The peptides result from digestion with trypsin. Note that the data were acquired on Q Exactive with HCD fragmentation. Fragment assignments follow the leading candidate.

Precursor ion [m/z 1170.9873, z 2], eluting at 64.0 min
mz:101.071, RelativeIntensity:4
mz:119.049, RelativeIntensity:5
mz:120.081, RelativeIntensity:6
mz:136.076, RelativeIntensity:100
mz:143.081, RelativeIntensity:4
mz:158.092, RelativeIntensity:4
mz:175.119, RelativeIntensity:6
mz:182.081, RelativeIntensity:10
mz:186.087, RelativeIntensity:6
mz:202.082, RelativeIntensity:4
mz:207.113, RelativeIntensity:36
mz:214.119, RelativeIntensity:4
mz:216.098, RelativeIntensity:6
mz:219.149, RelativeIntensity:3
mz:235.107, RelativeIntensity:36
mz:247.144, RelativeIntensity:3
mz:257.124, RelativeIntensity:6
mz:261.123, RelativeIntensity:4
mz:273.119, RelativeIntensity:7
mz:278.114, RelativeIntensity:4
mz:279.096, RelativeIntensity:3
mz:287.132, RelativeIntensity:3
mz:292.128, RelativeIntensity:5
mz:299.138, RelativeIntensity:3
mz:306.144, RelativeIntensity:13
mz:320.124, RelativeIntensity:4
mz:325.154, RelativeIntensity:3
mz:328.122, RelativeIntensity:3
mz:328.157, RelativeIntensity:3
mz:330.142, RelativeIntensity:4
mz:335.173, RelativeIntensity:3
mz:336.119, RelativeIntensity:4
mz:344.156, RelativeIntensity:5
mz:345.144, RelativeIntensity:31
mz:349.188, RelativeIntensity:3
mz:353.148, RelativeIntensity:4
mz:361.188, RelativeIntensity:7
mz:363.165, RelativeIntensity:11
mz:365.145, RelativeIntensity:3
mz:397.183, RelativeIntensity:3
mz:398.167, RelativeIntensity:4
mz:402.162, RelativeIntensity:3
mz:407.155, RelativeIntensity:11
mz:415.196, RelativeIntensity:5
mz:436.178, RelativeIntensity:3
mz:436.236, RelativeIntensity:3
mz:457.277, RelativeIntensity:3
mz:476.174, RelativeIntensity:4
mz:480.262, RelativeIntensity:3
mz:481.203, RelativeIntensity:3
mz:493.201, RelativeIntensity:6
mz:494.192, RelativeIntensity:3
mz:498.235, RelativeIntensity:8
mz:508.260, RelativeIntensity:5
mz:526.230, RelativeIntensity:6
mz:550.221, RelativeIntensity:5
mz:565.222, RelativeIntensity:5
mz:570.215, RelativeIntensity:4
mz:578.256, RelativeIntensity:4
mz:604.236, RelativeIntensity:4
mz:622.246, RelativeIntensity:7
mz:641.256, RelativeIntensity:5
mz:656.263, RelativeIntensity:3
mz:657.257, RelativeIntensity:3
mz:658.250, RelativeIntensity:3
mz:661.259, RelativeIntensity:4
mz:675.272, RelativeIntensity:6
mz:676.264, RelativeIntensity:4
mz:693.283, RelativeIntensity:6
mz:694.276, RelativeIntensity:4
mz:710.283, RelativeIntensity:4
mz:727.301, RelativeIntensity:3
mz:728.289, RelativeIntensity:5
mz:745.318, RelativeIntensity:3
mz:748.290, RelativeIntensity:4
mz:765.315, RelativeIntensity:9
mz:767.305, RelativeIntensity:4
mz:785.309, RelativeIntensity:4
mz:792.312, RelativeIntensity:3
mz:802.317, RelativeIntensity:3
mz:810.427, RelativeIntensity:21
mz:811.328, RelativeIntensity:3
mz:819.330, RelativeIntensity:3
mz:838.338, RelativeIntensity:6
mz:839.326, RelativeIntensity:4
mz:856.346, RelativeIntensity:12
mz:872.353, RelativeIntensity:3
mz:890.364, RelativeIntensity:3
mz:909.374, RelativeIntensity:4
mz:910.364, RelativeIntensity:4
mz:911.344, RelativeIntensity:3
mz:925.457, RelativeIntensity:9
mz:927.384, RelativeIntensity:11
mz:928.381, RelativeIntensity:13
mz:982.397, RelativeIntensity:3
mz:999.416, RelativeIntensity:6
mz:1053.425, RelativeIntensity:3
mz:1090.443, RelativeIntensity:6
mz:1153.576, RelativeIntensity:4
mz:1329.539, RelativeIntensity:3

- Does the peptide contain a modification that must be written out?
  The answer is no.

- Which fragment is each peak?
  101.071 is imm(Q); 136.076 is imm(Y); 143.081 is AA internal; 158.092 is NA-CO internal; 182.081 is y(1); 186.087 is NA internal; 202.082 is SN internal; 207.113 is a(2); 214.119 is AAA internal; 216.098 is SQ internal; 235.107 is b(2); 257.124 is NAA internal; 273.119 is SNA internal; 278.114 is NY internal; 279.096 is YD internal; 287.132 is SQA internal; 292.128 is YAG internal; 306.144 is b(3); 330.142 is SQN internal; 335.173 is a(4); 336.119 is GYD internal; 344.156 is SNAA internal; 345.144 is y(2); 363.165 is b(4); 365.145 is NYS internal; 402.162 is DSQA internal; 407.155 is AGYD internal; 493.201 is YSQN internal; 498.235 is a(5); 526.230 is b(5); 641.256 is b(6); 710.283 is b(7)-H2O; 728.289 is b(7); 838.338 is b(8)-H2O; 839.326 is b(8)-NH3; 856.346 is b(8); 909.374 is b(9)-H2O; 910.364 is b(9)-NH3; 927.384 is b(9); 1090.443 is b(10)

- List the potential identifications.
  1. AYAGYDSQAYSQNYSNAAAYY - 99%